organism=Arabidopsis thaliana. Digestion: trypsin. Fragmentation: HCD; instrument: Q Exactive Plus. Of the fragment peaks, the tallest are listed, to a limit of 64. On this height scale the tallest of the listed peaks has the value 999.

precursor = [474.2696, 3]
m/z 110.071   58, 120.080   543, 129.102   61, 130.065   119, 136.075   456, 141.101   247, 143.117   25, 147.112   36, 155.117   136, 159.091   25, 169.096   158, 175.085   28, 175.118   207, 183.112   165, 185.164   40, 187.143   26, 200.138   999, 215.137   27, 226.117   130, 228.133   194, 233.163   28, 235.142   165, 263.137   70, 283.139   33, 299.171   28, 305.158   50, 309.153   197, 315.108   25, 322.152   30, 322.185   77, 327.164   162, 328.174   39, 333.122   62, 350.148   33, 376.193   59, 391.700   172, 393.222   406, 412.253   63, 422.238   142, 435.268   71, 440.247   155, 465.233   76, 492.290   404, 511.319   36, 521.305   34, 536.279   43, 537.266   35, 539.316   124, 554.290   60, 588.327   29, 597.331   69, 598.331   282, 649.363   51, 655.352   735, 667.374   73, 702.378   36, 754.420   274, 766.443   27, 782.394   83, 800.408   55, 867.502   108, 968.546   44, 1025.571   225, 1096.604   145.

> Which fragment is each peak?
immonium F = 120.08 | immonium Y = 136.08 | int(PA-CO) = 141.10 | int(PA) = 169.10 | y1 = 175.12 | int(TL-CO) = 187.14 | a2 = 200.14 | int(TL) = 215.14 | int(PAG) = 226.12 | b2 = 228.13 | int(VY-CO) = 235.14 | int(VY) = 263.14 | y2-NH3 = 305.16 | y2 = 322.19 | int(PAGT) = 327.16 | y3-NH3 = 376.19 | y3 = 393.22 | int(PAGTL) = 440.25 | y4 = 492.29 | b6-H2O = 536.28 | b6-NH3 = 537.27 | int(PAGTLV) = 539.32 | b6 = 554.29 | y11-H2O 2+ = 588.33 | y11 2+ = 597.33 | b7-H2O = 649.36 | y5 = 655.35 | b7 = 667.37 | y6 = 754.42 | b8 = 766.44 | y7 = 867.50 | y8 = 968.55 | y9 = 1025.57 | y10 = 1096.60

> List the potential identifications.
{"NIPAGTLVYVAFR": "99%"}

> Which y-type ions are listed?
y1, y2, y3, y4, y5, y6, y7, y8, y9, y10 and y11.